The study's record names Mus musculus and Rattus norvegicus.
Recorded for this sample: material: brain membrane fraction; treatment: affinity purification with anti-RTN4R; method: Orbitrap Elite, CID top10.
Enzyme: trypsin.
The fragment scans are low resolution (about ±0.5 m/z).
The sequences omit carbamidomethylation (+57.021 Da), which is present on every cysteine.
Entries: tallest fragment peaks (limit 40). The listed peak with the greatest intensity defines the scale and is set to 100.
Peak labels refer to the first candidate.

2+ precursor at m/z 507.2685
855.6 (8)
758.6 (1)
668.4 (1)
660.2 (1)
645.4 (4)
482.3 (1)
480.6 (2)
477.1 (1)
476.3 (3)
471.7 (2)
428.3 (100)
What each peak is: y5 at 645.4 | y7 +PL at 855.6 | y7++ at 428.3
Possible peptides: {"ASPLYATYK": 0.99}
Modified residues: none | Chemical formula: C48H72N10O14 | Calculated monoisotopic mass: 1012.5229 Da | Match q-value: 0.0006 | Protein: Brain-enriched guanylate kinase-associated protein (Begain, Q68EF6) | Residues: 472-480 | Order not shown by the fragments: A1-S2, P3-L4, Y5-K9